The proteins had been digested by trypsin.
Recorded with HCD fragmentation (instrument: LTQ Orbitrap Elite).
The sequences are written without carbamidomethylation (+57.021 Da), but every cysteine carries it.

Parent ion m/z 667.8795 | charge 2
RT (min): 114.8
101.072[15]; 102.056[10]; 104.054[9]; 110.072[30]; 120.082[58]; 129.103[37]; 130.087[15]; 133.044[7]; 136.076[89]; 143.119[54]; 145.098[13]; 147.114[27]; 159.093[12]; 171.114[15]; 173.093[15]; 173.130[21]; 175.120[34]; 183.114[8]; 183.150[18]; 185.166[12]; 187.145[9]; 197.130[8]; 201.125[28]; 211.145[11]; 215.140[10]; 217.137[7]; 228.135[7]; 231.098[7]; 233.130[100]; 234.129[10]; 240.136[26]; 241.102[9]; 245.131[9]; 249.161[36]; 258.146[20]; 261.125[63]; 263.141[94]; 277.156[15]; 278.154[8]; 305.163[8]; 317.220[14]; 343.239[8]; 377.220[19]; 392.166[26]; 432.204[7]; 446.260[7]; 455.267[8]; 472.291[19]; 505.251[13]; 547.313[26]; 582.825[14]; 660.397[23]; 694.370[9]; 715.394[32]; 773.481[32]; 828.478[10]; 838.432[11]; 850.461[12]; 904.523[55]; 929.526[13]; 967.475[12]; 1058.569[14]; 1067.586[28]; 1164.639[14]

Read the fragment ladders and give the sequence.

Converting the precursor at m/z 667.8795 (2+) to neutral mass gives 1333.744 Da.

y series from the C-terminal end, starting value H2O + H+ (19.018):
y1 147.114: +128.096 = K
y3 317.220: +170.106 = possibly A + V, or G + L/I (order not shown)
y4 446.260: +129.040 = E
y5 547.313: +101.053 = T
y6 660.397: +113.084 = L/I
y7 773.481: +113.084 = L/I
y8 904.523: +131.042 = M
y9 1067.586: +163.063 = Y
y10 1164.639: +97.053 = P
Mass difference, last y ion to MH+: 170.11 = possibly A + V, or G + L/I (order not shown)

These steps get as far as [170.11]PYMLLTE[170.106]K, leaving the gaps open. Any L could be I.

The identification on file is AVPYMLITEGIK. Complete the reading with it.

170.11 = AV (calculated 170.106)
170.106 = GI (calculated 170.106)
Total: 1333.732 Da calculated, 1333.744 Da from the precursor.

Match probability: 0.99
Peak annotations: Imm-Y at 136.08; y8 at 904.52; a2 at 143.12; y1-H2O at 129.10; y7 at 773.48; y9 at 1067.59; y1 at 147.11; internal PYM at 392.17; y5 at 547.31; y6 at 660.40; b2 at 171.11; y1-NH3 at 130.09; y10^2 at 582.83; y10 at 1164.64; y3 at 317.22; internal PYML at 505.25; Imm-E at 102.06; Imm-M at 104.05; y4 at 446.26